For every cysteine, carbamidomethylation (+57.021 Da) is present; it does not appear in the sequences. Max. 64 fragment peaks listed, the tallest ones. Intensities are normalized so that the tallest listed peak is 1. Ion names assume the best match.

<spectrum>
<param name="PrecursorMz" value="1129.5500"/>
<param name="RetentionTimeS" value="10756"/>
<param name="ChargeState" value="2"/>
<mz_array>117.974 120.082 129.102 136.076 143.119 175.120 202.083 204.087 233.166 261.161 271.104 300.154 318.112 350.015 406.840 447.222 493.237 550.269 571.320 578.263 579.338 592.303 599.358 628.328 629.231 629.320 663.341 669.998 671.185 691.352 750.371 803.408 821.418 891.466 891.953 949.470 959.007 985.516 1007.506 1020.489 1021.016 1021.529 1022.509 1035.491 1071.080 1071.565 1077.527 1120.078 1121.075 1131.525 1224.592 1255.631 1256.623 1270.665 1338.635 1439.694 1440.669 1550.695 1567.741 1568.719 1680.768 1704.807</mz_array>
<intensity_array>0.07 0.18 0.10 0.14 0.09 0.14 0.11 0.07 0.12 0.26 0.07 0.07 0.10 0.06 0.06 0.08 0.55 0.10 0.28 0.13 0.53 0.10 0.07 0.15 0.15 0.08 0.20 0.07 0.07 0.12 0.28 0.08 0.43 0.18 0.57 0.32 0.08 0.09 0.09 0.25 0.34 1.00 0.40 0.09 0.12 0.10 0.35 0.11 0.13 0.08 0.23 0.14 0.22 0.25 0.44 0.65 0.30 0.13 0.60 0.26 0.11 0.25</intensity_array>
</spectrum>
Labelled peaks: y1 = 175.120, y5 = 493.237, y6 = 592.303, y7 = 663.341, y8 = 750.371, y9 = 821.418, y10 = 949.470, y11 = 1077.527, y12 = 1224.592, y13 = 1338.635, y14 = 1439.694, y15 = 1567.741, b2 = 261.161, b5 = 578.263, b6 = 691.352, y9-H2O = 803.408, y15-NH3 = 1550.695, a2 = 233.166, a5 = 550.269, internal DAI = 300.154, internal MDA = 318.112, Imm-F = 120.082
Plausible peptides:
- FLMDAIQTNFQQASAVGSSSR, almost certain
Modified residues: none; Molecular formula: C96H152N28O33S; Precursor error: +2.5 ppm; Share of listed intensity explained: 43%; Order not shown by the fragments: F1-L2, M3-A5, G17-S20

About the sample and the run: The origin of the sample is Homo sapiens. The sample: material: formalin-fixed paraffin-embedded tumor tissue; clinical group: diffuse large B-cell lymphoma; mixed: patient tumor and super-SILAC cell line standard; extract: tryptic peptides, strong anion exchange fractionation. The experiment used HCD for fragmentation.